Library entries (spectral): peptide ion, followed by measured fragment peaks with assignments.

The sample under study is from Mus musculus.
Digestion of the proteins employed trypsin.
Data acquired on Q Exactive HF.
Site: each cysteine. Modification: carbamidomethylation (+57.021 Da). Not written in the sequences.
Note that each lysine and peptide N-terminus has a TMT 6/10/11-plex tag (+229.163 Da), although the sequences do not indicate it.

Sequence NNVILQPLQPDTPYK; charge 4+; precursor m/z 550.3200
mz = 101.072 i = 23 id = Imm-Q
mz = 102.056 i = 3
mz = 136.076 i = 5 id = Imm-Y
mz = 175.119 i = 4
mz = 181.097 i = 4
mz = 183.149 i = 32 id = int PL-CO
mz = 185.092 i = 6 id = int PD-CO
mz = 199.181 i = 4
mz = 208.108 i = 8
mz = 209.093 i = 6
mz = 211.145 i = 21 id = int PL
mz = 213.087 i = 17 id = int PD
mz = 217.082 i = 6 id = int DT
mz = 228.171 i = 5
mz = 230.171 i = 30 id = intact tag
mz = 233.129 i = 6
mz = 242.150 i = 14 id = int LQ
mz = 256.656 i = 4
mz = 265.169 i = 5
mz = 276.171 i = 2
mz = 279.166 i = 5
mz = 314.135 i = 6 id = int PDT
mz = 315.260 i = 2
mz = 318.700 i = 12 id = y3++
mz = 321.193 i = 4
mz = 323.135 i = 2
mz = 329.240 i = 3
mz = 335.709 i = 3
mz = 339.203 i = 24 id = int LQP
mz = 343.255 i = 3
mz = 344.213 i = 19 id = b1
mz = 360.218 i = 3 id = y4-H2O++
mz = 376.276 i = 52 id = y1
mz = 387.255 i = 5
mz = 414.293 i = 4
mz = 415.252 i = 5
mz = 430.261 i = 13 id = a2
mz = 457.254 i = 5
mz = 458.257 i = 100 id = b2
mz = 512.302 i = 2
mz = 529.331 i = 31 id = a3
mz = 530.287 i = 4 id = y7-H2O++
mz = 538.339 i = 2
mz = 539.340 i = 46 id = y2
mz = 542.349 i = 2
mz = 556.324 i = 4
mz = 557.325 i = 88 id = b3
mz = 634.322 i = 2
mz = 635.391 i = 2
mz = 636.393 i = 51 id = y3
mz = 642.417 i = 6 id = a4
mz = 670.410 i = 60 id = b4
mz = 693.414 i = 4
mz = 719.431 i = 4 id = y4-H2O
mz = 737.440 i = 10 id = y4
mz = 763.367 i = 5
mz = 773.413 i = 2
mz = 783.495 i = 15 id = b5
mz = 800.518 i = 4
mz = 834.457 i = 2 id = y5-H2O
mz = 852.463 i = 2 id = y5
mz = 911.553 i = 11 id = b6
mz = 931.510 i = 7 id = y6-H2O
mz = 949.519 i = 14 id = y6
How sure: 0.99

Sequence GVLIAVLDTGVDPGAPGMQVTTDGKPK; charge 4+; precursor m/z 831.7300
mz = 101.072 i = 4 id = Imm-Q
mz = 110.072 i = 4
mz = 120.081 i = 4
mz = 136.076 i = 5
mz = 155.082 i = 26 id = int PG
mz = 172.109 i = 4
mz = 175.119 i = 3
mz = 213.088 i = 7 id = int DP
mz = 217.082 i = 4 id = int DT
mz = 226.119 i = 12 id = int PGA
mz = 230.171 i = 44 id = intact tag
mz = 260.107 i = 3 id = int MQ
mz = 270.109 i = 11 id = int DPG
mz = 286.123 i = 9 id = int PGM
mz = 287.193 i = 5 id = b1
mz = 303.149 i = 5
mz = 312.156 i = 6 id = int VDP
mz = 341.146 i = 5 id = int DPGA
mz = 342.237 i = 10
mz = 343.255 i = 5
mz = 358.266 i = 5 id = a2
mz = 373.172 i = 5 id = int DTGV
mz = 376.276 i = 19 id = y1
mz = 386.261 i = 17 id = b2
mz = 391.771 i = 7
mz = 414.181 i = 19 id = int PGMQ
mz = 415.287 i = 6 id = int GK
mz = 444.308 i = 29 id = y4++
mz = 471.351 i = 4 id = a3
mz = 473.329 i = 41 id = y2
mz = 485.255 i = 3
mz = 499.346 i = 39 id = b3
mz = 513.250 i = 7 id = int PGMQV
mz = 530.352 i = 6
mz = 552.346 i = 5 id = y6++
mz = 572.998 i = 4 id = y12+++
mz = 584.436 i = 5 id = a4
mz = 602.870 i = 13 id = y7++
mz = 612.430 i = 50 id = b4
mz = 628.425 i = 3
mz = 652.405 i = 10 id = y8++
mz = 682.465 i = 6
mz = 683.467 i = 100 id = b5
mz = 707.923 i = 4 id = y9-NH3++
mz = 716.433 i = 7 id = y9++
mz = 732.413 i = 3
mz = 754.540 i = 5 id = a6
mz = 781.534 i = 5
mz = 781.953 i = 5 id = y10++
mz = 782.536 i = 63 id = b6
mz = 810.465 i = 6 id = y11++
mz = 858.992 i = 37 id = y12++
mz = 887.610 i = 25 id = y4
mz = 894.512 i = 4 id = y13++
mz = 895.621 i = 13 id = b7
mz = 971.547 i = 9 id = y15++
mz = 1002.639 i = 6 id = y5
mz = 1010.648 i = 14 id = b8
mz = 1103.685 i = 8 id = y6
mz = 1168.719 i = 5 id = b10
mz = 1204.734 i = 16 id = y7
mz = 1244.654 i = 5
mz = 1303.802 i = 5 id = y8
mz = 1382.811 i = 3 id = b12
How sure: 0.99

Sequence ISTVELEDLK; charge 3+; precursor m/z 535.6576
mz = 102.056 i = 32 id = Imm-E
mz = 119.050 i = 9
mz = 136.076 i = 100
mz = 173.150 i = 7
mz = 183.113 i = 3
mz = 186.153 i = 5
mz = 197.129 i = 13
mz = 201.124 i = 12
mz = 203.067 i = 8
mz = 213.834 i = 6
mz = 213.846 i = 3
mz = 215.140 i = 14
mz = 227.067 i = 5
mz = 229.118 i = 8
mz = 230.171 i = 95 id = intact tag
mz = 243.134 i = 6
mz = 244.094 i = 3
mz = 299.062 i = 3
mz = 315.260 i = 23 id = a1
mz = 316.150 i = 5
mz = 323.235 i = 3
mz = 343.255 i = 35 id = b1
mz = 376.276 i = 96 id = y1
mz = 387.264 i = 19
mz = 400.277 i = 16
mz = 416.262 i = 3
mz = 429.720 i = 3
mz = 430.286 i = 14 id = b2
mz = 487.307 i = 5
mz = 489.361 i = 40 id = y2
mz = 501.322 i = 40
mz = 503.338 i = 9 id = a3
mz = 513.324 i = 16 id = b3-H2O
mz = 515.351 i = 8
mz = 529.320 i = 49
mz = 531.335 i = 55 id = b3
mz = 558.832 i = 7
mz = 586.377 i = 6 id = y3-H2O
mz = 602.356 i = 16
mz = 602.408 i = 14 id = a4
mz = 602.851 i = 23
mz = 604.387 i = 37 id = y3
mz = 612.394 i = 8 id = b4-H2O
mz = 619.402 i = 8
mz = 628.436 i = 8
mz = 630.362 i = 20
mz = 630.404 i = 29 id = b4
mz = 644.346 i = 8
mz = 658.362 i = 66
mz = 715.420 i = 6 id = y4-H2O
mz = 731.453 i = 14 id = a5
mz = 733.430 i = 14 id = y4
mz = 739.465 i = 5
mz = 759.447 i = 75 id = b5
mz = 793.432 i = 16
mz = 821.425 i = 18
mz = 846.439 i = 4
mz = 846.515 i = 3 id = y5
mz = 847.432 i = 3
mz = 847.513 i = 7
mz = 872.526 i = 8 id = b6
mz = 1046.565 i = 3
mz = 1049.571 i = 8
mz = 1050.576 i = 12
How sure: 0.99